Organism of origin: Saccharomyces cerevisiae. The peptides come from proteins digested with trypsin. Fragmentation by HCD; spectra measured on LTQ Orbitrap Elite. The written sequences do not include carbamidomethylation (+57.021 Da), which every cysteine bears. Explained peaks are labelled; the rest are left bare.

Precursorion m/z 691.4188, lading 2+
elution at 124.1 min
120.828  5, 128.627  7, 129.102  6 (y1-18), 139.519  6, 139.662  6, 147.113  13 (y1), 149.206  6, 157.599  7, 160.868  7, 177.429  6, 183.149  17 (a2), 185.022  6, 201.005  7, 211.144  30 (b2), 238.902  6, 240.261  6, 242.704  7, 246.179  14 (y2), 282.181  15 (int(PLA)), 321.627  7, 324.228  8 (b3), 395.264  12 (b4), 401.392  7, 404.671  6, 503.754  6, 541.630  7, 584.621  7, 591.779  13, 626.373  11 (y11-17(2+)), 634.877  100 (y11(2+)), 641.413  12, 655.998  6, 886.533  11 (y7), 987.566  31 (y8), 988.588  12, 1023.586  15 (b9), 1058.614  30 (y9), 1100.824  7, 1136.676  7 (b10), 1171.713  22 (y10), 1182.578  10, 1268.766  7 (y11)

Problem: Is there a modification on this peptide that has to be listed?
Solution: Yes, the peptide carries succinylation on K7.

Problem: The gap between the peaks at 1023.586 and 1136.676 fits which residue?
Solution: Delta = 113.090; match: leucine or isoleucine (L/I) (residue mass 113.084).

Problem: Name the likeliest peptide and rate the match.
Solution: IPLATLK(succ)DAIVK (confident)

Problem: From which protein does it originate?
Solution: Probable alcohol acetyltransferase (IMO32, P53219), residues 254 to 265.

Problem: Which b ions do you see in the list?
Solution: b2, b3, b4, b9 and b10.